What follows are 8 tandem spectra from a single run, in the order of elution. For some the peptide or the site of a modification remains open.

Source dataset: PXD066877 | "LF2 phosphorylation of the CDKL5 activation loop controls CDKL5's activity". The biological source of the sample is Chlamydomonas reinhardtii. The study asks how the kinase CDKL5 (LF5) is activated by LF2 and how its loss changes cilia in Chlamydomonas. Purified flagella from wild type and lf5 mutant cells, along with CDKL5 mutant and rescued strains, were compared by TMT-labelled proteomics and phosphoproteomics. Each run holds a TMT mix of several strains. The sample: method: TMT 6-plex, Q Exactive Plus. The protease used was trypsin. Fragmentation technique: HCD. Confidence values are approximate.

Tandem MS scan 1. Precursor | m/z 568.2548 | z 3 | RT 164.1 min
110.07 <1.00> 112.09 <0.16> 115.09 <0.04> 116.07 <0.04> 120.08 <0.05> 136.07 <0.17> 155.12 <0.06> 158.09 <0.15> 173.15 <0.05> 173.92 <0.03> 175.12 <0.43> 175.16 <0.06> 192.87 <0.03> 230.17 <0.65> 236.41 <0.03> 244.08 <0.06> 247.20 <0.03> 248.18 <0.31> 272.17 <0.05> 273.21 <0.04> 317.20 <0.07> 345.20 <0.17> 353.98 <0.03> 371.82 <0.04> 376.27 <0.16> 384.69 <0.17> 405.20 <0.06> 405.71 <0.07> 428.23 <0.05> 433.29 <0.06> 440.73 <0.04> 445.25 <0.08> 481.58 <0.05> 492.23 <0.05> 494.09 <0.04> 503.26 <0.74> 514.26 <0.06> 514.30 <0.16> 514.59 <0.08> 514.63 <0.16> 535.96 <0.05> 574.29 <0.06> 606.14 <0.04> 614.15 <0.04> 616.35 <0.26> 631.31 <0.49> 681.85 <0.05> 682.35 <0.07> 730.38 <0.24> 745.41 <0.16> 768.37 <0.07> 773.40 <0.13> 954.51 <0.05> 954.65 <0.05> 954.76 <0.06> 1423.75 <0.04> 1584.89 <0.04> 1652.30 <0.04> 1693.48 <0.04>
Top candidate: [+229.1629]-DM[+15.9949]Y[+79.9663]SIHGEQAAR, 55%; [+229.1629]-DM[+15.9949]YS[+79.9663]IHGEQAAR, 40%
The fragments leave the site open.
Ions assigned for the leading candidate: immonium H at 110.07, immonium R-NH3 at 112.09, immonium Y at 136.07, y1-NH3 at 158.09, y1 at 175.12, cleaved tag at 230.17, a1 at 317.20, b1 at 345.20, y7++ at 384.69, b2-CH4SO at 428.23, y4 at 445.25, b2 at 492.23, y5 at 574.29, y6 at 631.31, y7 at 768.37

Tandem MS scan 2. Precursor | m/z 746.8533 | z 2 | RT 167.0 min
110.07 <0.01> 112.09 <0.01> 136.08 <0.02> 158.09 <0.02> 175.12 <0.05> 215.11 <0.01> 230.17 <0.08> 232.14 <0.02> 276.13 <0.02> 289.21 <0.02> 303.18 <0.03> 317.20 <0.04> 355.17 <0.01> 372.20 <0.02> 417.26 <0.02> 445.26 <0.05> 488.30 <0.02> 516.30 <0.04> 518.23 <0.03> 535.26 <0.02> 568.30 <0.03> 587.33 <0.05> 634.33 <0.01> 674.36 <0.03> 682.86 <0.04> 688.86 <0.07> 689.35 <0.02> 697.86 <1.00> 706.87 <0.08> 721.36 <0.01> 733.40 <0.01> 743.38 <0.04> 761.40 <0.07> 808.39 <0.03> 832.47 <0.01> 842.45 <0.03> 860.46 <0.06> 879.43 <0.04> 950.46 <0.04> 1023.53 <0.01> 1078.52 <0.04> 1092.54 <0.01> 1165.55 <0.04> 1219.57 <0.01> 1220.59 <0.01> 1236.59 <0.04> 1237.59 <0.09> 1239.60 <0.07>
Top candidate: [+229.1629]-SQAASSVYS[+79.9663]AGR, 99%
Molecular formula: C56[13C]4H99N17[15N]O24P
Precursor error: -0.1 ppm
Ions assigned: immonium R-NH3 at 112.09, immonium Y at 136.08, y1-NH3 at 158.09, y1 at 175.12, y2-NH3 at 215.11, cleaved tag at 230.17, y2 at 232.14, a1 at 289.21, y3 at 303.18, b1 at 317.20, y4-H3PO4 at 372.20, a2 at 417.26, b2 at 445.26, a3 at 488.30, b3 at 516.30, y5-H3PO4 at 535.26, b4 at 587.33, y6-H3PO4 at 634.33, b5 at 674.36, precursor-H3PO4++ at 697.86, y7-H3PO4 at 721.36, a6 at 733.40, b6-H2O at 743.38, b6 at 761.40, y8-H3PO4 at 808.39, a7 at 832.47, b7-H2O at 842.45, b7 at 860.46, y9-H3PO4 at 879.43, y10-H3PO4 at 950.46, b8 at 1023.53, y11-H3PO4 at 1078.52, b9-H3PO4 at 1092.54, b11-H3PO4 at 1220.59

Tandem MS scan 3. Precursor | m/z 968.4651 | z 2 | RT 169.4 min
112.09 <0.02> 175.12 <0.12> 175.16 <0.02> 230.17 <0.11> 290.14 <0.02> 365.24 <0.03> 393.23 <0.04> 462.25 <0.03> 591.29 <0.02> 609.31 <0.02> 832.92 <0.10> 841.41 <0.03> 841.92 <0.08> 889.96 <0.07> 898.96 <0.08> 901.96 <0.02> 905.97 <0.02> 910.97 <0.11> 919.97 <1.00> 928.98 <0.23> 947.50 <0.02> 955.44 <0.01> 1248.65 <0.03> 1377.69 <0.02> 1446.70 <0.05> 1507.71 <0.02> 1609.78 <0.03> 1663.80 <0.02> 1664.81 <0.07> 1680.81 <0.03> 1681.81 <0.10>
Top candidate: [+229.1629]-YSES[+79.9663]GGVGGGK[+229.1629]EDR, 75%; [+229.1629]-YS[+79.9663]ESGGVGGGK[+229.1629]EDR, 15%
The fragments leave the site open.
Ions assigned for the leading candidate: immonium R-NH3 at 112.09, y1 at 175.12, cleaved tag at 230.17, y2 at 290.14, a1 at 365.24, b1 at 393.23, b2-H2O at 462.25, b3-H2O at 591.29, b3 at 609.31, y7 at 947.50

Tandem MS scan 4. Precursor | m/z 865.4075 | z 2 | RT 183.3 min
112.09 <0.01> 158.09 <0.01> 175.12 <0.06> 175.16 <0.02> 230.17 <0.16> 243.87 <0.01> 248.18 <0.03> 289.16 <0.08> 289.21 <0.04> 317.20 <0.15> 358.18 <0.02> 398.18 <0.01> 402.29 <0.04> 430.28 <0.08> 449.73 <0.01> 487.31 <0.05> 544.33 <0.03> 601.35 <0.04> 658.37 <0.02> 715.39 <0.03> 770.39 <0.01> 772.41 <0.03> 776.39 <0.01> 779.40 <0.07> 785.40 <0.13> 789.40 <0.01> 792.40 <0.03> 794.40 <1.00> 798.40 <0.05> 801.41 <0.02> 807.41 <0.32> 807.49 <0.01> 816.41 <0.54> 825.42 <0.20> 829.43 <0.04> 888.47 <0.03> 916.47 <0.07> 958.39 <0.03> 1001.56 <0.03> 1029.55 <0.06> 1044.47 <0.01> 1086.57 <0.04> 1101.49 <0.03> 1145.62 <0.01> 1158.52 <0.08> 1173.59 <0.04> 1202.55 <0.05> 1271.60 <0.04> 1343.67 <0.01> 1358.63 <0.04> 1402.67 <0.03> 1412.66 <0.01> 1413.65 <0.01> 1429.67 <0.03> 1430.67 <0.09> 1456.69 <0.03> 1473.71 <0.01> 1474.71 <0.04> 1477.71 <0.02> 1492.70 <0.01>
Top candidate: [+229.1629]-SLGGGGGGGSLGSTS[+79.9663]GGR, 90%; [+229.1629]-SLGGGGGGGSLGST[+79.9663]SGGR, 5%
The fragments leave the site open.
Molecular formula: C62[13C]4H114N22[15N]O29P
Precursor error: +0.5 ppm
Ions assigned for the leading candidate: immonium R-NH3 at 112.09, y1-NH3 at 158.09, y1 at 175.12, cleaved tag at 230.17, y3 at 289.16, a1 at 289.21, b1 at 317.20, y4-H3PO4 at 358.18, a2 at 402.29, b2 at 430.28, b3 at 487.31, b4 at 544.33, b5 at 601.35, b6 at 658.37, b7 at 715.39, b8 at 772.41, precursor-H3PO4++ at 816.41, b9 at 829.43, a10 at 888.47, b10 at 916.47, y10 at 958.39, a11 at 1001.56, b11 at 1029.55, b12 at 1086.57, b13 at 1173.59, y16-H3PO4 at 1202.55, b15-H3PO4 at 1343.67

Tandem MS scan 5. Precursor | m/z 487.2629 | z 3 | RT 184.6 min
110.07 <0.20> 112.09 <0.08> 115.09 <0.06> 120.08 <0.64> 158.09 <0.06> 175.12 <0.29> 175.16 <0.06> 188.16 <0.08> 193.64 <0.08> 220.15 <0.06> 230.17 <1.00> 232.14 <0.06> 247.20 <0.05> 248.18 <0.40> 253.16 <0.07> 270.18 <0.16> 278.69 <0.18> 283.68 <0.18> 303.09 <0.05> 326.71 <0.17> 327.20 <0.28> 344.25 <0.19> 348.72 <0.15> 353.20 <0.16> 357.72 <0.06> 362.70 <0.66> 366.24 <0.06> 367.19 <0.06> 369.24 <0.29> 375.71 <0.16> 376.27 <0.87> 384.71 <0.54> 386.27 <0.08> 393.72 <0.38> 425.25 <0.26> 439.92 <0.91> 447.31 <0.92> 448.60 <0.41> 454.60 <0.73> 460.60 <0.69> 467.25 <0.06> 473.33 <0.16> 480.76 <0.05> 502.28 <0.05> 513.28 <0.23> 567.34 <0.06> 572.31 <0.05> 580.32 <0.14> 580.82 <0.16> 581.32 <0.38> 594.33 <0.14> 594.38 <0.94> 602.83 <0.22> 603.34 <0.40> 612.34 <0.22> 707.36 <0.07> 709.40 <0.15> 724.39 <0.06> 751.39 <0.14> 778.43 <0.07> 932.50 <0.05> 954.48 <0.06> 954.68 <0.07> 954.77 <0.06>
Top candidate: [+229.1629]-RPT[+79.9663]SDFAK[+229.1629], 60%; [+229.1629]-RPTS[+79.9663]DFAK[+229.1629], 35%
The fragments leave the site open.
Ions assigned for the leading candidate: immonium R-NH3 at 112.09, immonium F at 120.08, b1++ at 193.64, cleaved tag at 230.17, b3-H3PO4++ at 283.68, b4-H3PO4++ at 327.20, y1 at 376.27, b5-H3PO4++ at 384.71, b1 at 386.27, y2 at 447.31, precursor-H3PO4+++ at 454.60, y3 at 594.38, y4 at 709.40, y5-H2O at 778.43

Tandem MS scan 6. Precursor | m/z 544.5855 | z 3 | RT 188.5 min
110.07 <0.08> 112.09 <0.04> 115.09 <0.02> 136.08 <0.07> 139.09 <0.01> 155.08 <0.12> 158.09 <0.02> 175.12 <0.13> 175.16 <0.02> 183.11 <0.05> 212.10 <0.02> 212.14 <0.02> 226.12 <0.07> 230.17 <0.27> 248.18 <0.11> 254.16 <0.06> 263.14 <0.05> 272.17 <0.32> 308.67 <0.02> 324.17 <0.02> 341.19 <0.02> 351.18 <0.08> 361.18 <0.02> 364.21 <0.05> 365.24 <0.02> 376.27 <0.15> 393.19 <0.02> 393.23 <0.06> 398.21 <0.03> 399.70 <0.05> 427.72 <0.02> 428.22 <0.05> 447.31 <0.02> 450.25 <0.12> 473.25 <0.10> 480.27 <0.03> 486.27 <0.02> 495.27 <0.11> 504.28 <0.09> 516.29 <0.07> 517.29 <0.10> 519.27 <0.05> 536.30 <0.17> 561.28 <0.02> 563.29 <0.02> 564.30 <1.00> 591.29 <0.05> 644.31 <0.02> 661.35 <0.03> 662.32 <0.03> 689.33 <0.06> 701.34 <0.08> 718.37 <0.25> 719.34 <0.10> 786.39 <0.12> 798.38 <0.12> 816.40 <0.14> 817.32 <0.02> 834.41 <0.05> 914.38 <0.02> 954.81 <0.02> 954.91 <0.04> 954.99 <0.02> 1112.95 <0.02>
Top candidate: [+229.1629]-YGNPGPGAYSS[+79.9663]PR, 95%; [+229.1629]-YGNPGPGAYS[+79.9663]SPR, 5%
The fragments leave the site open.
Molecular formula: C66[13C]4H104N18[15N]O24P
Precursor error: +0.2 ppm
Ions assigned for the leading candidate: immonium R-NH3 at 112.09, immonium Y at 136.08, internal PG at 155.08, y1-NH3 at 158.09, y1 at 175.12, internal NP at 212.10, internal PGA at 226.12, cleaved tag at 230.17, y2-H2O at 254.16, y2 at 272.17, y3-H3PO4 at 341.19, a1 at 365.24, b1 at 393.23, y4-H3PO4 at 428.22, b2 at 450.25, a3 at 536.30, b3 at 564.30, y5-H3PO4 at 591.29, b4 at 661.35, y6-H3PO4 at 662.32, b5-NH3 at 701.34, b5 at 718.37, y7-H3PO4 at 719.34, y8-H3PO4 at 816.40, y7 at 817.32, y8 at 914.38

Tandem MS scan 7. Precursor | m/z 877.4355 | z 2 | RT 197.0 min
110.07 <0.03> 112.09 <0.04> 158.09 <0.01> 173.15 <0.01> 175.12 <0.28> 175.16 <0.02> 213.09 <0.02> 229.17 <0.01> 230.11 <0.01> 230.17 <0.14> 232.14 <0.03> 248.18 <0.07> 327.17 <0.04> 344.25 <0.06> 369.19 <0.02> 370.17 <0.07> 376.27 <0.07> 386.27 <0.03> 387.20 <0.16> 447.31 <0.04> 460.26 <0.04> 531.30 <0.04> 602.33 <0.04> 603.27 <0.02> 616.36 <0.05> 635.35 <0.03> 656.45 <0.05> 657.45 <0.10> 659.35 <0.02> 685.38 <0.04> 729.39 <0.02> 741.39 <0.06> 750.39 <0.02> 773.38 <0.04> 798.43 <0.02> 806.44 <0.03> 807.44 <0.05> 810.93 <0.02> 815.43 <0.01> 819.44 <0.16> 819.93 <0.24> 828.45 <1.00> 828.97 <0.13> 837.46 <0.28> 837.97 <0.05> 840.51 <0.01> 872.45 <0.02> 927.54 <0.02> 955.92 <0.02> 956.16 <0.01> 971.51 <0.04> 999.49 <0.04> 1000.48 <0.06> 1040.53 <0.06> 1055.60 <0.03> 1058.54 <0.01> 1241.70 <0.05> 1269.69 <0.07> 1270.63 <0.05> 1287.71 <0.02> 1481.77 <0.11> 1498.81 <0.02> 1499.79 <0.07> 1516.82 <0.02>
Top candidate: [+229.1629]-RTES[+79.9663]VVGLSEPDR, 98%
Molecular formula: C67[13C]4H122N20[15N]O28P
Precursor error: -2.6 ppm
Ions assigned: immonium R-NH3 at 112.09, y1-NH3 at 158.09, y1 at 175.12, internal PD at 213.09, cleaved tag at 230.17, y3-H2O at 369.19, y3-NH3 at 370.17, b1 at 386.27, y3 at 387.20, y5 at 603.27, b3 at 616.36, b10-H3PO4++ at 635.35, b4-H3PO4 at 685.38, b12-H3PO4++ at 741.39, y7 at 773.38, precursor-H3PO4++ at 828.45, y8 at 872.45, y9 at 971.51, y10-H3PO4 at 1040.53, b10-H3PO4 at 1269.69, y12-H3PO4 at 1270.63, b12-H3PO4 at 1481.77

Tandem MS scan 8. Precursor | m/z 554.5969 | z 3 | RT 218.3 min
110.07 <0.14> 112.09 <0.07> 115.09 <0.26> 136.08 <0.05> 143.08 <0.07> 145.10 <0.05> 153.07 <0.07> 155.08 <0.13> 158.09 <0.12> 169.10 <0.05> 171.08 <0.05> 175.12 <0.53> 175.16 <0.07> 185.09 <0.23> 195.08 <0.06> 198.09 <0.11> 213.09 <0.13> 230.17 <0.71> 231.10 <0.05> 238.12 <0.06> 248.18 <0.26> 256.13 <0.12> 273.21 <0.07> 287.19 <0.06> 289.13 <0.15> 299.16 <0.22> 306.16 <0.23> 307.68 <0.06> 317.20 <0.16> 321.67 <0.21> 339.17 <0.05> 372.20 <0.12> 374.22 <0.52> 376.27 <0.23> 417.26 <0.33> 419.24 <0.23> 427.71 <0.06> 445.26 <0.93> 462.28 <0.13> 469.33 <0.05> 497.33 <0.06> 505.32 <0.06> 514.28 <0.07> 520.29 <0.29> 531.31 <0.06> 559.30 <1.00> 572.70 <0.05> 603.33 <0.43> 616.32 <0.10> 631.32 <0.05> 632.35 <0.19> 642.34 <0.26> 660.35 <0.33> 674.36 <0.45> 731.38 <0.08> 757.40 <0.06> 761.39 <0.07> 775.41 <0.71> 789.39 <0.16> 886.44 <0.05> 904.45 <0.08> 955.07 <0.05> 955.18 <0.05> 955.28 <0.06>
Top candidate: [+229.1629]-SGANTETAT[+79.9663]TLMR, 95%
Molecular formula: C61[13C]4H114N18[15N]O27PS
Precursor error: -0.3 ppm
Ions assigned: immonium R-NH3 at 112.09, y1-NH3 at 158.09, y1 at 175.12, internal TE-H2O at 213.09, cleaved tag at 230.17, internal TE at 231.10, y2-NH3 at 289.13, y2 at 306.16, b1 at 317.20, b2 at 374.22, a3 at 417.26, y3 at 419.24, b3 at 445.26, y4 at 520.29, a4 at 531.31, b4 at 559.30, y5-H3PO4 at 603.33, a5 at 632.35, b5-H2O at 642.34, b5 at 660.35, y6-H3PO4 at 674.36, a6 at 761.39, y7-H3PO4 at 775.41, b6 at 789.39, y8-H3PO4 at 904.45